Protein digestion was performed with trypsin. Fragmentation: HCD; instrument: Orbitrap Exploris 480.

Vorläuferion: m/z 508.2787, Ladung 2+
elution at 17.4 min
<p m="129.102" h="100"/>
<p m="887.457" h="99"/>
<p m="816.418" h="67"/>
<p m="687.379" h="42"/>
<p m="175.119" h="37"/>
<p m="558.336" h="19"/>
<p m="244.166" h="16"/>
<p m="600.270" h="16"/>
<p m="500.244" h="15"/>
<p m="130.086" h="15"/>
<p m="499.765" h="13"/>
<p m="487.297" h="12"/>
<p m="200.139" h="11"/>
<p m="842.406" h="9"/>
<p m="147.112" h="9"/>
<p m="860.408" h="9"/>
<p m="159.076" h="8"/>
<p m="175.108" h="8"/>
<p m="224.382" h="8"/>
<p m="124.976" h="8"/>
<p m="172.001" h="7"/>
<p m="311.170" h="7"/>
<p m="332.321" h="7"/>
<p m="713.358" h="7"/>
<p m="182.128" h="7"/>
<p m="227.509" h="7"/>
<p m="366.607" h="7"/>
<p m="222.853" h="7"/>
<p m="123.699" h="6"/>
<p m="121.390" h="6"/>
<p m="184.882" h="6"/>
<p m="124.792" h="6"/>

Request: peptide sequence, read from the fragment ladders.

The precursor m/z of 508.2787 at charge 2+ translates to a neutral mass of 1014.543 Da.

Starting from water plus a proton (19.018), the y series reads from the C-terminus:
y1 175.119: +156.101 = R
y 487.297: +312.178 = a gap of unknown composition
y 558.336: +71.039 = A
y 687.379: +129.043 = E
y 816.418: +129.039 = E
y 887.457: +71.039 = A
Final y -> MH+: 128.09 = K

So far the sequence reads KAEEA[gap 312.178]R, with masses in place of the unread parts.

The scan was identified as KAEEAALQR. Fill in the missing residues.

The gap of 312.178 is ALQ, calculated 312.180.
Its calculated mass is 1014.546 Da, and the precursor gives 1014.543.

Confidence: 99%
Peak assignments: 175.12 y(1) | 487.30 y(4) | 558.34 y(5) | 687.38 y(6) | 816.42 y(7) | 887.46 y(8) | 200.14 b(2) | 182.13 b(2)-H2O | 311.17 b(3)-H2O | 499.77 parent-NH3^2